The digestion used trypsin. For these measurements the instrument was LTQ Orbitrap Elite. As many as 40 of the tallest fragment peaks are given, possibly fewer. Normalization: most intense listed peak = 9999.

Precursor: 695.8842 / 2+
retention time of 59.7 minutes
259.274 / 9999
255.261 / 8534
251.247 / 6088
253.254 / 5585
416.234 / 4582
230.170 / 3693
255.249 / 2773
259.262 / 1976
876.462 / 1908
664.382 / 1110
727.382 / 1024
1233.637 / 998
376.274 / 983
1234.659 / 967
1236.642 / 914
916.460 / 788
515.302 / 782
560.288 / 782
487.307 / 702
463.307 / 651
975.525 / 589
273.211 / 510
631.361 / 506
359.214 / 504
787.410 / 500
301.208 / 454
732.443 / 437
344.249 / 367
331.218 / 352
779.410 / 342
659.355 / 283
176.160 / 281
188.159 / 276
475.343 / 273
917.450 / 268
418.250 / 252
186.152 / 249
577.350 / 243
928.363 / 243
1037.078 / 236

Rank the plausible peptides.
[TMT6plex]-ADVPDSNSK[TMT6plex] (0.99)

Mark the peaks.
416.234: b2, 230.170: cleaved tag, 876.462: y6, 664.382: y4, 727.382: b5, 376.274: y1, 515.302: b3, 487.307: a3, 463.307: y2, 975.525: y7, 273.211: a1, 301.208: b1, 779.410: y5, 577.350: y3

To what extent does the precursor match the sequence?
The error is +2.4 ppm relative to the theoretical m/z of 695.8826.

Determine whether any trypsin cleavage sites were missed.
Zero missed sites.